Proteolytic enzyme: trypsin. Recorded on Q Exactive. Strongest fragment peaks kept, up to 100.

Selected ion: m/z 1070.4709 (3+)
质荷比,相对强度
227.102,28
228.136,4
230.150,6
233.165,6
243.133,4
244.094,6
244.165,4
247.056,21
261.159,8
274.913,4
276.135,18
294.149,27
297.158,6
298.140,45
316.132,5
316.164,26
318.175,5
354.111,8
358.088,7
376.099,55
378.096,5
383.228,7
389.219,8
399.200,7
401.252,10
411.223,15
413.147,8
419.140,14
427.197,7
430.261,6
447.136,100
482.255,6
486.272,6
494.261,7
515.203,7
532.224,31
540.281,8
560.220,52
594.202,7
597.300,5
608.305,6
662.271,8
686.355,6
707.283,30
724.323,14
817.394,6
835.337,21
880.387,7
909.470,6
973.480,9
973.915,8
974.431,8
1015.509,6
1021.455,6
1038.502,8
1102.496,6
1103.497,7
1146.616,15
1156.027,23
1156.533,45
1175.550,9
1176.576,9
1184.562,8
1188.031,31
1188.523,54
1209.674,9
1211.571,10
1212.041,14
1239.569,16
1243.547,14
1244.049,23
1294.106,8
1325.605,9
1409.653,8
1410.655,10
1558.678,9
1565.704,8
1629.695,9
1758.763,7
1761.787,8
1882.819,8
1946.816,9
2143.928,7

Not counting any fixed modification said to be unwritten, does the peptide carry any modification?
Yes, record methylthio (MMTS) blocking on C1, methylthio (MMTS) blocking on C16 and oxidation on M27.

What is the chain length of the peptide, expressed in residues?
Residues: 28.

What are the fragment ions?
294.149  y2
494.261  y4
608.305  y5
973.480  y8
1102.496  y9
1239.569  y10
1409.653  y12
1558.678  y13
1629.695  y14
1758.763  y15
1946.816  y17
973.915  y17^2
1188.031  y21^2
1325.605  y23^2
247.056  b2
376.099  b3
447.136  b4
560.220  b5
707.283  b6
835.337  b7
230.150  y2-CH4SO
276.135  y2-H2O
389.219  y3-H2O
909.470  y8-CH4SO
1038.502  y9-CH4SO
1565.704  y14-CH4SO
1882.819  y17-CH4SO
1021.455  y18-H2O^2
1156.027  y21-CH4SO^2
1243.547  y22-NH3^2
358.088  b3-H2O
419.140  a4
532.224  a5
227.102  internal PE
233.165  internal LF-CO
261.159  internal LF
297.158  internal QPA
298.140  internal PEA
316.164  internal PAF
411.223  internal PEAL
486.272  internal LFQP
686.355  internal PEALFQ
1103.497  y9 13C
1156.533  y21-CH4SO^2 13C
1188.523  y21^2 13C
1244.049  y22-NH3^2 13C
1410.655  y12 13C

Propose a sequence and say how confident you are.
{"C[Methylthio]PEALFQPAFLGMEAC[Methylthio]GIHETTYNSIM[Oxidation]K": 0.99}

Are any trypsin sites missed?
Missed cleavages: none.

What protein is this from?
Actin-5C-like (LOC103508732, A0A3Q0IXA2), residues 113 to 140.